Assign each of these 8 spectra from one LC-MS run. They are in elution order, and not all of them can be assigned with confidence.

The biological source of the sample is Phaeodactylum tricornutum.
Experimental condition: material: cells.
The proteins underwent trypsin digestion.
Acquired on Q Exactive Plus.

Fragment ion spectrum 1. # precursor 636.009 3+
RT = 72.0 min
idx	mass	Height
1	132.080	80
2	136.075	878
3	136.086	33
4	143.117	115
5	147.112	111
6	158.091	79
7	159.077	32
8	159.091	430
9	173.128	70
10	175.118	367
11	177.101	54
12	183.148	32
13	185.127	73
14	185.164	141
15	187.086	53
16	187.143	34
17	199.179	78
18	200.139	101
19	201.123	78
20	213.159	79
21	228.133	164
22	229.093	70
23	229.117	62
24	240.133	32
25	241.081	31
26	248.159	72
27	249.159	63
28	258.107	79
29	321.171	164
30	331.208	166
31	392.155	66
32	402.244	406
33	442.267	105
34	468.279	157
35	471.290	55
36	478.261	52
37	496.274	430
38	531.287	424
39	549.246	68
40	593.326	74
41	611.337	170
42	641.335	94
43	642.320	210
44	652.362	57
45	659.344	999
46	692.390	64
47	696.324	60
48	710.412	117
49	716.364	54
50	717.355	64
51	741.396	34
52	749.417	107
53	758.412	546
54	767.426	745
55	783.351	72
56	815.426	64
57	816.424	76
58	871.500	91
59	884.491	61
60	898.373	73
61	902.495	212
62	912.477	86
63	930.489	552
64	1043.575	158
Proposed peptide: unassigned
Measured neutral mass: 1905.005 Da

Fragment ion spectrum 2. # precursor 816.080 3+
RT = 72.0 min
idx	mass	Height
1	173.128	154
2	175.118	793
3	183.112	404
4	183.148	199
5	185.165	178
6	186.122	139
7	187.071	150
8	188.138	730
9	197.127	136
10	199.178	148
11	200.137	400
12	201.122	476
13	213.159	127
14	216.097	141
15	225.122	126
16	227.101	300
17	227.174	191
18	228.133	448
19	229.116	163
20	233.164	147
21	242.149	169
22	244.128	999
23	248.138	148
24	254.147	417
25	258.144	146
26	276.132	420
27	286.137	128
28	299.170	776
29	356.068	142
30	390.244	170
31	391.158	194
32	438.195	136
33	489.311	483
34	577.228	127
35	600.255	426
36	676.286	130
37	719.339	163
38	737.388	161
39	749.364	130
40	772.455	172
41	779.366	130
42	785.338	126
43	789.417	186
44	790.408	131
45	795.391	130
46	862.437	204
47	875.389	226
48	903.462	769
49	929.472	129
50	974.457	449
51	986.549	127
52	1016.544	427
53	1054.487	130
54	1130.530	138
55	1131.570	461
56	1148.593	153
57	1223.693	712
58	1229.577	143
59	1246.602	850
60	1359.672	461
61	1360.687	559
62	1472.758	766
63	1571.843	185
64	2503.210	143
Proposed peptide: IQADD[Carbamidomethyl]FQVLLDDINNADVSKR
P(correct): 30%
Competing matches: IQAD[Carbamidomethyl]DFQVLLDDINNADVSKR (30%); [Carbamidomethyl]-IQADDFQVLLDDINNADVSKR (10%); another sequence or form (30%)
The site of the modification is ambiguous.
Measured neutral mass: 2445.218 Da
Assignments (best match): 175.118 y1 | 225.122 b2-NH3 | 242.149 b2 | 286.137 internal-ADV | 390.244 y3 | 489.311 y4 | 600.255 b5 | 789.417 y7 | 875.389 b7 | 903.462 y8 | 974.457 b8 | 1016.544 y9 | 1131.570 y10 | 1229.577 y11-NH3 | 1246.602 y11 | 1359.672 y12 | 1472.758 y13 | 1571.843 y14

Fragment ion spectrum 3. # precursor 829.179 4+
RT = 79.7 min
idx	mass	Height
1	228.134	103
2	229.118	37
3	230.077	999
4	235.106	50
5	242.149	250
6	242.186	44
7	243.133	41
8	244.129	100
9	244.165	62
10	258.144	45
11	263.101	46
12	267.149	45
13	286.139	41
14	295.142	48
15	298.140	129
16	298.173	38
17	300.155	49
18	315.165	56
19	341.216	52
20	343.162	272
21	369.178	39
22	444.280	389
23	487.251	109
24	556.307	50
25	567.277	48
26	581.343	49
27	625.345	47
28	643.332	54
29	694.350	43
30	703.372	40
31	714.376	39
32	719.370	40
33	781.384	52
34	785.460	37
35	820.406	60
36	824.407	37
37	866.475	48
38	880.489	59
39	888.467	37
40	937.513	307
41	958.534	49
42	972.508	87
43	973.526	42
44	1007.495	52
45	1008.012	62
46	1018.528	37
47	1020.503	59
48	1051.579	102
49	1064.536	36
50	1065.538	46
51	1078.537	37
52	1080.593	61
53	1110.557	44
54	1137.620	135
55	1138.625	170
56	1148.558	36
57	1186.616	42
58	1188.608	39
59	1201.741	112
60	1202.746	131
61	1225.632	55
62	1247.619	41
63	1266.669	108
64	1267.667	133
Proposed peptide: DNIAGLVDFLKNPTTYDGLESIAE[Carbamidomethyl]VHPSIK
P(correct): 35%
Competing matches: another sequence or form (65%)
Measured neutral mass: 3312.687 Da
Assignments: 228.134 internal-NI | 230.077 b2 | 235.106 internal-DF-CO | 242.149 internal-IAG | 242.186 y2-H2O | 243.133 internal-LE | 258.144 internal-E[Carbamidomethyl]V-CO | 263.101 internal-DF | 286.139 internal-E[Carbamidomethyl]V | 300.155 internal-PTT | 315.165 a3 | 341.216 internal-AGLV | 343.162 b3 | 444.280 y4 | 567.277 b6-NH3 | 581.343 y5 | 781.384 b8-NH3 | 866.475 y7 | 937.513 y8 | 1007.495 y18^2 | 1064.536 y19^2 | 1137.620 y10 | 1138.625 y10 isotope | 1266.669 y11 | 1267.667 y11 isotope

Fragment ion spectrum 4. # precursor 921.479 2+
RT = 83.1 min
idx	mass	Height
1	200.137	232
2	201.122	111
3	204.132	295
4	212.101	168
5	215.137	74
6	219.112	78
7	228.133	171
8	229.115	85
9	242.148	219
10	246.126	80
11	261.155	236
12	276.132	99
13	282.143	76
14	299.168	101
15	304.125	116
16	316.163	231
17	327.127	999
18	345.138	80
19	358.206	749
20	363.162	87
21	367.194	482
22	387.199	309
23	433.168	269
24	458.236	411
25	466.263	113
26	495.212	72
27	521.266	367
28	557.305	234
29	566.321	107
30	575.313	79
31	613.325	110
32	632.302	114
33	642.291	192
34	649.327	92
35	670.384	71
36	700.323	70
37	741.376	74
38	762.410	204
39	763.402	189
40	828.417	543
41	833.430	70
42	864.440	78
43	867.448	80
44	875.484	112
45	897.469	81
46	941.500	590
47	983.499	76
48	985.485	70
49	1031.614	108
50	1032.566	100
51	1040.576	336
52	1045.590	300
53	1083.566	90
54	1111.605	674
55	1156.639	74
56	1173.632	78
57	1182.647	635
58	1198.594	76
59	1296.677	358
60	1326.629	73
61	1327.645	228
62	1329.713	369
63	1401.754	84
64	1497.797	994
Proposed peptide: ASE[Carbamidomethyl]PAFAAVLSQFVYGK
P(correct): 45%
Competing matches: [Carbamidomethyl]-ASEPAFAAVLSQFVYGK (20%); another sequence or form (35%)
The site of the modification is ambiguous.
Measured neutral mass: 1840.943 Da
Assignments (best match): 201.122 internal-LS | 204.132 y2 | 219.112 internal-AF | 242.148 internal-AAV | 276.132 internal-QF | 316.163 internal-PAF | 327.127 b3-H2O | 345.138 b3 | 363.162 internal-SQF | 367.194 y3 | 387.199 internal-PAFA | 458.236 internal-PAFAA | 466.263 y4 | 495.212 b5-H2O | 557.305 internal-PAFAAV | 613.325 y5 | 828.417 y7 | 833.430 y15-H2O^2 | 941.500 y8 | 1040.576 y9 | 1111.605 y10 | 1182.647 y11 | 1329.713 y12 | 1497.797 y14

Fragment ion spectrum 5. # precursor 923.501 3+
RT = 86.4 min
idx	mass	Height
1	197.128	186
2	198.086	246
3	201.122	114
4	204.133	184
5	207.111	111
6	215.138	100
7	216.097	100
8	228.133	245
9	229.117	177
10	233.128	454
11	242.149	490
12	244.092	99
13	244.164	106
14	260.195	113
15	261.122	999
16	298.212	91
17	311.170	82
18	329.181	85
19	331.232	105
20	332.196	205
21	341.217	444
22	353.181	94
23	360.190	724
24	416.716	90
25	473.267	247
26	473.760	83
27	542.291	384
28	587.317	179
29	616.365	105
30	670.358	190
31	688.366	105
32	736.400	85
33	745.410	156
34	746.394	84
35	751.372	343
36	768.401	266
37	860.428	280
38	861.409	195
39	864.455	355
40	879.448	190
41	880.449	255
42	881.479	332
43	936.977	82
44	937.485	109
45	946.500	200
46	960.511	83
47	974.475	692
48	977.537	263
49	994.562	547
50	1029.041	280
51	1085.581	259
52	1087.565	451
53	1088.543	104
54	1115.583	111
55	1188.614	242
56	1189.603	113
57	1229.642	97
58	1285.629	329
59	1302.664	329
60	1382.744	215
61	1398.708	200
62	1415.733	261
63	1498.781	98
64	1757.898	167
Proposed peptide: LQVNNQALIPYVLNTLNDED[Carbamidomethyl]LALK
P(correct): 70%
Competing matches: another sequence or form (30%)
Measured neutral mass: 2767.481 Da
Assignments: 197.128 internal-TL-H2O | 198.086 internal-NT-H2O | 215.138 internal-TL | 216.097 internal-NT | 228.133 internal-QV | 233.128 internal-PY-CO | 242.149 b2 | 260.195 y2 | 261.122 internal-PY | 298.212 internal-ALI | 311.170 internal-LNT-H2O | 329.181 internal-LNT | 331.232 y3 | 341.217 b3 | 360.190 internal-PYV | 587.317 internal-PYVLN | 616.365 y5 | 688.366 internal-PYVLNT | 745.410 y6 | 751.372 b7-NH3 | 768.401 b7 | 860.428 y7 | 864.455 b8-NH3 | 879.448 y15-NH3^2 | 881.479 b8 | 974.475 y8 | 977.537 b9-NH3 | 994.562 b9 | 1087.565 y9 | 1188.614 y10 | 1285.629 y11-NH3 | 1398.708 y12-NH3 | 1415.733 y12 | 1757.898 y15-NH3

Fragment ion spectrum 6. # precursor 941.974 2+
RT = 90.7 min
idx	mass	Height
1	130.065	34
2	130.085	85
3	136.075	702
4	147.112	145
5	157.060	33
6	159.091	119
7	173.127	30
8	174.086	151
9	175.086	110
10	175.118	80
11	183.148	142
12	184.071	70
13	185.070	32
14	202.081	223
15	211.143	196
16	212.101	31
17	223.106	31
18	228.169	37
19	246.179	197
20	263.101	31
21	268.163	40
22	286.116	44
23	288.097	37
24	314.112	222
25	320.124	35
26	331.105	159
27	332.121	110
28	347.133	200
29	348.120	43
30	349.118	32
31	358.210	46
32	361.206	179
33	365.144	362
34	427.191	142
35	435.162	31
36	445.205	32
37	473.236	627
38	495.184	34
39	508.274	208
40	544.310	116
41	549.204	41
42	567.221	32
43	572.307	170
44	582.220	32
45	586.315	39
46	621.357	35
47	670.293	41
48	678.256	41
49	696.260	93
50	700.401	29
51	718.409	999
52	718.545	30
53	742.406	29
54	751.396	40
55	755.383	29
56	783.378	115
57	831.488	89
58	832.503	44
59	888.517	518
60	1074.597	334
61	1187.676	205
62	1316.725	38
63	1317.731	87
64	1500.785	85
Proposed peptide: NSYW[Oxidation]ELWGLPLFDVK
P(correct): 90%
Competing matches: none
Chemical formula: C92H127N19O24; Monoisotopic mass: 1881.9301 Da; Measured neutral mass: 1881.933 Da; Residues the ladder does not order: N1-S2
Assignments: 130.085 y1-NH3 | 136.075 immonium Y | 147.112 y1 | 159.091 immonium W | 174.086 a2 | 183.148 internal-LP-CO | 184.071 b2-H2O | 202.081 b2 | 211.143 internal-LP | 228.169 y2-H2O | 246.179 y2 | 263.101 internal-FD | 268.163 internal-GLP | 314.112 internal-W[Oxidation]E-H2O | 332.121 internal-W[Oxidation]E | 347.133 b3-H2O | 348.120 b3-NH3 | 358.210 internal-PLF | 361.206 y3 | 365.144 b3 | 445.205 internal-W[Oxidation]EL | 473.236 internal-PLFD | 495.184 internal-YW[Oxidation]E | 508.274 y4 | 549.204 b4-H2O | 567.221 b4 | 572.307 internal-PLFDV | 582.220 internal-SYW[Oxidation]E | 621.357 y5 | 678.256 b5-H2O | 696.260 b5 | 700.401 y6-H2O | 718.409 y6 | 831.488 y7 | 888.517 y8 | 1074.597 y9 | 1187.676 y10 | 1316.725 y11 | 1500.785 y12-H2O

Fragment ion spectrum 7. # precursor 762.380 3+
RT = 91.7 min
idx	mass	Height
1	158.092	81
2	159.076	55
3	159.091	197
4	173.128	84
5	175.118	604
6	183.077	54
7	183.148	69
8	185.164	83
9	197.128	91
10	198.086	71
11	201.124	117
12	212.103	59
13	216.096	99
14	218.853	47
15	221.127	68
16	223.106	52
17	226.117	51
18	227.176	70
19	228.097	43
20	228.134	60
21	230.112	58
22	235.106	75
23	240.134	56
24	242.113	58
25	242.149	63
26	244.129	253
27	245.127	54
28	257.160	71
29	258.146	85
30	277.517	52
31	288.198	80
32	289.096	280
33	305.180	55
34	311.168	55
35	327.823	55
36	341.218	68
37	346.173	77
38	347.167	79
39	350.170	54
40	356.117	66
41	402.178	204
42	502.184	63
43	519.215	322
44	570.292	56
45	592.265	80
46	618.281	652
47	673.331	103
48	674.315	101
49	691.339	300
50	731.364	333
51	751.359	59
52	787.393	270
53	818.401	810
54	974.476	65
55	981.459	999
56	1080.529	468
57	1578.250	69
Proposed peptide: FTNTQVIC[Carbamidomethyl]QIVYSLVD[Carbamidomethyl]GDR
P(correct): 55%
Competing matches: FTNTQVIC[Carbamidomethyl]QIVYSLVDGD[Carbamidomethyl]R (15%); another sequence or form (30%)
The site of the modification is ambiguous.
Measured neutral mass: 2284.118 Da
Assignments (best match): 158.092 y1-NH3 | 173.128 internal-SL-CO | 175.118 y1 | 198.086 internal-TN-H2O | 201.124 internal-SL | 212.103 internal-TQ-H2O | 216.096 internal-TN | 221.127 a2 | 228.134 internal-QV | 230.112 internal-TQ | 242.149 internal-QI | 289.096 internal-C[Carbamidomethyl]Q | 341.218 internal-QVI | 347.167 y3 | 350.170 internal-VYS | 402.178 internal-IC[Carbamidomethyl]Q | 502.184 y4-NH3 | 519.215 y4 | 592.265 b5 | 618.281 y5 | 673.331 b6-H2O | 674.315 b6-NH3 | 691.339 b6 | 731.364 y6 | 787.393 b7-NH3 | 818.401 y7 | 981.459 y8 | 1080.529 y9

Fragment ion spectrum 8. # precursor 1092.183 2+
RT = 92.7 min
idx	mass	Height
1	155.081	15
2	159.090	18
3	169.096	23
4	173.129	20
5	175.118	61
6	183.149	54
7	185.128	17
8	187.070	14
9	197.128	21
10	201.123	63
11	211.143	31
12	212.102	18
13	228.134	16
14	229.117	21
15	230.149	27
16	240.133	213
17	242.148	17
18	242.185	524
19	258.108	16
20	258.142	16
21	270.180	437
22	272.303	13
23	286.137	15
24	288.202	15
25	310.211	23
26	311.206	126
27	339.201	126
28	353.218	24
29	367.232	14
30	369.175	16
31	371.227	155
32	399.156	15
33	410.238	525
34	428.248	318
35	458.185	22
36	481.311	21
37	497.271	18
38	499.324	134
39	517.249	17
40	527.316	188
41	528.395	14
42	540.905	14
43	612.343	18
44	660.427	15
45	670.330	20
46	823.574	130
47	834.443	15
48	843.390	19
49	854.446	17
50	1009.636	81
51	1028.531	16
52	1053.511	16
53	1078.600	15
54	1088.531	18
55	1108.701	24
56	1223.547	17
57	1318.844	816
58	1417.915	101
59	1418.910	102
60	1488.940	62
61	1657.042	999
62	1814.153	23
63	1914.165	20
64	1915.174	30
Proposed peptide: [Carbamidomethyl]-IVTGVPAAVPIVGEPLVLILR
P(correct): 75%
Competing matches: another sequence or form (25%)
Measured neutral mass: 2182.351 Da
Assignments: 169.096 internal-PA | 173.129 internal-VT-CO | 175.118 y1 | 183.149 internal-PI-CO | 187.070 internal-GE | 197.128 internal-VP | 201.123 internal-VT | 211.143 internal-PI | 240.133 internal-PAA | 242.148 internal-AAV | 242.185 a2 | 258.142 internal-VTG | 270.180 b2 | 286.137 internal-VGE | 288.202 y2 | 310.211 internal-VPI | 339.201 internal-VPAA | 353.218 b3-H2O | 367.232 internal-PIVG | 371.227 b3 | 410.238 b4-H2O | 428.248 b4 | 499.324 a5 | 527.316 b5 | 823.574 y7 | 1009.636 y9 | 1108.701 y10 | 1318.844 y12 | 1417.915 y13 | 1418.910 y13 isotope | 1488.940 y14 | 1657.042 y16 | 1914.165 y19 | 1915.174 y19 isotope